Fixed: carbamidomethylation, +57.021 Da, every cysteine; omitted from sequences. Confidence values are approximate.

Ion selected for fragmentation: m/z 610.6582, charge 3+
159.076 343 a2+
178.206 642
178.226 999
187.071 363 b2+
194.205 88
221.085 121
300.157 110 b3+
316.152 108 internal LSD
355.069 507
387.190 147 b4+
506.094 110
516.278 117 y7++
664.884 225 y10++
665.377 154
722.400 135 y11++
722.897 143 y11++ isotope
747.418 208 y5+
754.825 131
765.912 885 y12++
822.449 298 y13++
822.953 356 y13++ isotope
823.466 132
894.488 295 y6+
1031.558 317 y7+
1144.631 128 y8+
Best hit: DALSDLALHFLNK(gg)MK
Conf.: high
Also possible: DALSDLALHFLNKMK(gg), very low
Theoretical neutral mass: 1828.9506 Da; Precursor mass error: +1.2 ppm; Cleavages seen: 8 of 14; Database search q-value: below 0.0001; Taxon: Homo sapiens; Measured neutral mass: 1828.953 Da

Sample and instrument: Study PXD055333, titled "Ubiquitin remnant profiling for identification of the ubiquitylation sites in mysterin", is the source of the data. The origin of the sample is Homo sapiens. Sample details: strain: HEK293T; material: cells; genotype: mysterin wild type overexpression; extract: K-ε-GG ubiquitin remnant peptide enrichment. Enzyme used for proteolysis: trypsin. The peptide ions were fragmented by HCD; the mass spectrometer was Orbitrap Fusion Lumos.